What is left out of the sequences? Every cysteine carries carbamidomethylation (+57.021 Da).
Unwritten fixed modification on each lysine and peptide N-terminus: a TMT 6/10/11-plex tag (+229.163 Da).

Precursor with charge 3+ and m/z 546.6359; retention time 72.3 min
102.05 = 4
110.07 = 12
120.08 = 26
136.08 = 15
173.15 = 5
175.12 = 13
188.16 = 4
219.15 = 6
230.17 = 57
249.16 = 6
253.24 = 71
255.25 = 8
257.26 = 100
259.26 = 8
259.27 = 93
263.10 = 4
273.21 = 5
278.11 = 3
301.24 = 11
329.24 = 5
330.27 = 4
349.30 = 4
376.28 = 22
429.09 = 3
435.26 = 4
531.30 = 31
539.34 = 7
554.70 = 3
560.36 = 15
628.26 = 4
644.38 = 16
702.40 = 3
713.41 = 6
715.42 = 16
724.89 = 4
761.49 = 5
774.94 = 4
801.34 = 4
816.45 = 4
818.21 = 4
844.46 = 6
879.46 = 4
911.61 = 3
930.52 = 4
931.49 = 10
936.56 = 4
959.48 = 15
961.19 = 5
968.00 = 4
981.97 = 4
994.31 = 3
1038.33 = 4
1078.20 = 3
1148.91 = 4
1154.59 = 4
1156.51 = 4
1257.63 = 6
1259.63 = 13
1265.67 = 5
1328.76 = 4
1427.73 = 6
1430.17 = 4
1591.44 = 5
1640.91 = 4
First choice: VSDLAEDM[Oxidation]KR, probability 99%
Formula: C63[13C]8H122N16[15N]2O23S | Calculated monoisotopic mass: 1636.8860 Da | Cleavages seen: 7 of 9 | Protein: Transgelin (Q966V3) | Residues: 364-373
Annotation: 175.12: y1; 329.24: b1; 531.30: b3; 644.38: b4; 715.42: b5; 844.46: b6; 959.48: b7; 930.52: y6-CH4SO; 301.24: a1; 931.49: a7; 102.05: immonium E; 230.17: intact tag

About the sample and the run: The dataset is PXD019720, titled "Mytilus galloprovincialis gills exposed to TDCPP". Organism(s): Mytilus galloprovincialis. The sample: run type: fraction series; material: gills; mixed conditions: control, solvent control (acetone) and TDCPP 10 µg/L at 7 and 28 days; extract: high pH reversed-phase peptide fraction; fraction: fraction 4. Proteins were proteolysed with trypsin. Source instrument: LTQ Orbitrap Elite.